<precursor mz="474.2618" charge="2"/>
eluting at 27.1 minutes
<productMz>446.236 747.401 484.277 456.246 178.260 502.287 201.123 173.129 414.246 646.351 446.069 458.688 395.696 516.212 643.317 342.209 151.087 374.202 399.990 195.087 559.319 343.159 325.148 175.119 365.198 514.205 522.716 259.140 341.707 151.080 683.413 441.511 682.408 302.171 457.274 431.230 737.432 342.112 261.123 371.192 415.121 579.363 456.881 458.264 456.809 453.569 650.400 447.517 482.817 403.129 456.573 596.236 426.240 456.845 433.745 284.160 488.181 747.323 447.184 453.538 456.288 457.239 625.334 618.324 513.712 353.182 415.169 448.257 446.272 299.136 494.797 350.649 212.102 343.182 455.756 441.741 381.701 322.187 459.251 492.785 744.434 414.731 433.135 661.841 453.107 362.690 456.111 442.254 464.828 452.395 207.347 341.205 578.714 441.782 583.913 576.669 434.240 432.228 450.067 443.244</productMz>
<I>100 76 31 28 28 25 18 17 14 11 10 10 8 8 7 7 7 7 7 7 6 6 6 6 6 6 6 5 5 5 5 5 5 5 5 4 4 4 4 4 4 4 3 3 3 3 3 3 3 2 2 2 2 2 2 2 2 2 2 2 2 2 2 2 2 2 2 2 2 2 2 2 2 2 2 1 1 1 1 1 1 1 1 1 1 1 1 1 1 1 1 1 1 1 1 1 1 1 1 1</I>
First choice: TVTSIPSSR
Estimated probability: 99%
Calculated mass: 946.5084 Da | Organism: Homo sapiens | Order taken from the database: T1-V2, P6-S8
Ions assigned:
173.13  a2
175.12  y1
201.12  b2
284.16  b3-H2O
302.17  b3
365.20  y7-H2O++
371.19  b4-H2O
374.20  y7++
414.73  y8-H2O++
446.24  y4
484.28  b5-H2O
502.29  b5
559.32  y5
646.35  y6
747.40  y7

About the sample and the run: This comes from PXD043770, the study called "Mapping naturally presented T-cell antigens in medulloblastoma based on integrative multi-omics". The biological material was derived from Homo sapiens. Which protease was used? None; the peptides were measured undigested. MS/MS on Orbitrap Fusion Lumos, fragmentation by CID.